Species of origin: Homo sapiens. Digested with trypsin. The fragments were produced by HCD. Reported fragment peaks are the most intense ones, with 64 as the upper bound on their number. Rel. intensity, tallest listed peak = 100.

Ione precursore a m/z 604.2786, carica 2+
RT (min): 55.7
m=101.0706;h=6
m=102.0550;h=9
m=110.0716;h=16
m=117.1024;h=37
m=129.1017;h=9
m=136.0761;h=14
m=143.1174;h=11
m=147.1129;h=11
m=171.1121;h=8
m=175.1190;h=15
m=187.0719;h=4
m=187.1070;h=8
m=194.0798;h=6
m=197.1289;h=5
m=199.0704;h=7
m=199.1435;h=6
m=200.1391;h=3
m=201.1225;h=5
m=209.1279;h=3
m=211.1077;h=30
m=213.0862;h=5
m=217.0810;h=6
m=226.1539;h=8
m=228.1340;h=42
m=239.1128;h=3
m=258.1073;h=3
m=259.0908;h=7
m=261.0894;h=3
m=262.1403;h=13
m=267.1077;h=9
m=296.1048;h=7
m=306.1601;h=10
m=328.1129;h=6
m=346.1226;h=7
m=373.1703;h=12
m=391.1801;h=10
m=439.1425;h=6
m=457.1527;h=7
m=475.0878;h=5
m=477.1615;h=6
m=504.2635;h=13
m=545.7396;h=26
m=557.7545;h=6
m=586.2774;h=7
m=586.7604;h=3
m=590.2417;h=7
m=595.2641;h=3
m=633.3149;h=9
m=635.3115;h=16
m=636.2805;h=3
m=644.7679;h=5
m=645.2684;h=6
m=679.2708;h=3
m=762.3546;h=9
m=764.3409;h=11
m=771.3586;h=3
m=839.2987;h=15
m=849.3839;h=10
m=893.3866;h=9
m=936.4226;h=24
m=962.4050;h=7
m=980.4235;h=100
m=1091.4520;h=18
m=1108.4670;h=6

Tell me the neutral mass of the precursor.
Result 1206.543 Da; calc: (m/z − 1.00728) × 2.

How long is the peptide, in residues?
It has 10 residues.

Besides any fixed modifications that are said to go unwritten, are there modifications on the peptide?
No modifications to list.

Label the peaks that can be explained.
imm Q at 101.0706, imm E at 102.0550, y1-H2O at 129.1017, y1 at 147.1129, int(SE-H2O) at 199.0704, a2 at 200.1391, b2-NH3 at 211.1077, int(SE) at 217.0810, b2 at 228.1340, int(EE) at 259.0908, int(EM) at 261.0894, y2 at 262.1403, int(SEE-H2O) at 328.1129, int(SEE) at 346.1226, y3-H2O at 373.1703, y3 at 391.1801, int(SEEM) at 477.1615, y4 at 504.2635, y9-H2O(2+) at 545.7396, precursor-H2O(2+) at 595.2641, y5 at 635.3115, y6 at 764.3409, y7 at 893.3866, y8-H2O at 962.4050, y8 at 980.4235, y9-NH3 at 1091.4520, y9 at 1108.4670

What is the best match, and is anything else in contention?
VQSEEMLEDK
Probability: 99%